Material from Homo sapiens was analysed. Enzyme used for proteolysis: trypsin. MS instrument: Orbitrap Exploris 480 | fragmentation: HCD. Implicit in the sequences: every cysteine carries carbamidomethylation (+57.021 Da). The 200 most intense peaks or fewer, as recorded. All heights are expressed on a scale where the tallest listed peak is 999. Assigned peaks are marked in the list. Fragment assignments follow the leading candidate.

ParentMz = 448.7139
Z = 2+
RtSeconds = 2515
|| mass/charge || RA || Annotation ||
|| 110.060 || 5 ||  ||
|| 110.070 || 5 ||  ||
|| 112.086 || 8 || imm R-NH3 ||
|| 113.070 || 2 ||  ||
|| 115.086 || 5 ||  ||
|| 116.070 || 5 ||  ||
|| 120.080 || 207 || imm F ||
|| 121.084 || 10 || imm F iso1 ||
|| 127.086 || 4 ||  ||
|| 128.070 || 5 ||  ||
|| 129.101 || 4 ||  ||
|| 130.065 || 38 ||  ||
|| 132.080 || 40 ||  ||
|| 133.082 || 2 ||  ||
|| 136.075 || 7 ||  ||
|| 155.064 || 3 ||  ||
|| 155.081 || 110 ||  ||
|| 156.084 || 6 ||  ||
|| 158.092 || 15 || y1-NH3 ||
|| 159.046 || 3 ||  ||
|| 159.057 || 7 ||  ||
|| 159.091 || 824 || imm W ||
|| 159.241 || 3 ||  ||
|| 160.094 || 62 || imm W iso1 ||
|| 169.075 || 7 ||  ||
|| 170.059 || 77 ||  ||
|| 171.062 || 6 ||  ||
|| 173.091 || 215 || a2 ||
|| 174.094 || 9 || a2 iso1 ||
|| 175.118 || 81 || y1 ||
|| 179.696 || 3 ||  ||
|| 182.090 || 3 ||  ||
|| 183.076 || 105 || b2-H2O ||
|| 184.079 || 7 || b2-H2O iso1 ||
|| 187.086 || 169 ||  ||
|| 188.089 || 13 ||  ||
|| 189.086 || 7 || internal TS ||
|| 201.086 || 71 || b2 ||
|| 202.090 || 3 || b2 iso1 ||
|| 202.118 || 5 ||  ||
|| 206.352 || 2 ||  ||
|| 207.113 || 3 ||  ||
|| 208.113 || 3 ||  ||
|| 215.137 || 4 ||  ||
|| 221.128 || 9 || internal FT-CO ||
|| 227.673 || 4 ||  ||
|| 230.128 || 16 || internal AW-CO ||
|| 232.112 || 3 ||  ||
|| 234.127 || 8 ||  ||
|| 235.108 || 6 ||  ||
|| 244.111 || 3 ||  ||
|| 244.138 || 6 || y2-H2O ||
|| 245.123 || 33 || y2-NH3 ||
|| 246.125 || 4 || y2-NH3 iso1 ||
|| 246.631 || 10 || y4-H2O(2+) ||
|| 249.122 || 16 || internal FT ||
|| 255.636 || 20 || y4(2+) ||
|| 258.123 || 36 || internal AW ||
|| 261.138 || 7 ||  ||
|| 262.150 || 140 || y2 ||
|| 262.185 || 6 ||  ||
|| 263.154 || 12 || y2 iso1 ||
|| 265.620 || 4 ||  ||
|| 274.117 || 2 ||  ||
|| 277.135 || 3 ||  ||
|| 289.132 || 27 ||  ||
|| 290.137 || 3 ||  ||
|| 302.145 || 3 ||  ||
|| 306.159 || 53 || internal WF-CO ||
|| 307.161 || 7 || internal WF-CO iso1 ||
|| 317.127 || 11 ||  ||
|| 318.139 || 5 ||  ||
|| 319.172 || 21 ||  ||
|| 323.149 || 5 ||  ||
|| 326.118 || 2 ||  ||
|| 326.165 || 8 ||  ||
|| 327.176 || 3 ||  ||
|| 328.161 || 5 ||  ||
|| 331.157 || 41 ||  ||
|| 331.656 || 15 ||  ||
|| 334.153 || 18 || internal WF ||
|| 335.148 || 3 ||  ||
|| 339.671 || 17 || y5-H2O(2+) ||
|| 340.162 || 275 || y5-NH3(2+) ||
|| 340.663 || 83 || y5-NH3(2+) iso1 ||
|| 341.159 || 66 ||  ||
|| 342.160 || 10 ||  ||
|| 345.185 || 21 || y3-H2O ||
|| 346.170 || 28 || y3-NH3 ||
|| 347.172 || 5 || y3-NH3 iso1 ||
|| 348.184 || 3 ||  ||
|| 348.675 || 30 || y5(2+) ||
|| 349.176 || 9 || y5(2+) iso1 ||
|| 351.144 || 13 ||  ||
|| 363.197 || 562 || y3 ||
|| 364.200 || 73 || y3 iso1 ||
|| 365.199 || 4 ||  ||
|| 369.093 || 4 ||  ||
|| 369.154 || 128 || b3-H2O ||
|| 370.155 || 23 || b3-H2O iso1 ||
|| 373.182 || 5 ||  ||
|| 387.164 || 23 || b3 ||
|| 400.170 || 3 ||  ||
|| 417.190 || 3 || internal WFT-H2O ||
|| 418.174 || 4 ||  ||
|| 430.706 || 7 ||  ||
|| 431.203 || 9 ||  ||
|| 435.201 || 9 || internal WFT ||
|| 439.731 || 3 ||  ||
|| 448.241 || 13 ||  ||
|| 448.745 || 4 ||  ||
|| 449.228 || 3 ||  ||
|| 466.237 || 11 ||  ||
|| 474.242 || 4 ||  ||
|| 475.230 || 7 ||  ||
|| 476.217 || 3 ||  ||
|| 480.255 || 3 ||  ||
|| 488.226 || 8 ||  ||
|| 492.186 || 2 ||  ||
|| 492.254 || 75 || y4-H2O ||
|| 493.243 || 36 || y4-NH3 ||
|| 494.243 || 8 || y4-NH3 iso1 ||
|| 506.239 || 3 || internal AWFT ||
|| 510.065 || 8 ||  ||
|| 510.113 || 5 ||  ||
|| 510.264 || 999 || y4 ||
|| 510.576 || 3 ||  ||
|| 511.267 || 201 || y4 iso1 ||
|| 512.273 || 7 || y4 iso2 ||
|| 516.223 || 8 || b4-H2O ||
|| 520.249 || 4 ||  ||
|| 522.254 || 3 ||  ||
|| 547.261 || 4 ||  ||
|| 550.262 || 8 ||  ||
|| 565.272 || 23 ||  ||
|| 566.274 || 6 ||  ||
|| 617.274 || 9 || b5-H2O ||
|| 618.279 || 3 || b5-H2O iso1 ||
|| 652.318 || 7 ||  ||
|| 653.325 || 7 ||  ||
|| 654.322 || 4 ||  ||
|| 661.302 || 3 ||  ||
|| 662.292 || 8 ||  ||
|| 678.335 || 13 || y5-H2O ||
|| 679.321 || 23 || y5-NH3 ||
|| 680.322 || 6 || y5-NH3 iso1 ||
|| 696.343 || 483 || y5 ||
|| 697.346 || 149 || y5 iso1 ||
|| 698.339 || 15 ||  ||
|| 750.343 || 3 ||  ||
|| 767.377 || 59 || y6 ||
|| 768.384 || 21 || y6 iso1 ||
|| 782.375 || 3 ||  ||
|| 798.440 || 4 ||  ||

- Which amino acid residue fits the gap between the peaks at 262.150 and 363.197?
  The match is threonine (T): gap 101.047, residue mass 101.048.

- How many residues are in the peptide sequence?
  Its length is 7 residues.

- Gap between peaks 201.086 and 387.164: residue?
  A difference of 186.078 is observed; it matches tryptophan (W), residue mass 186.079.

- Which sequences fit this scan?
  EAWFTSR
ID confidence: secure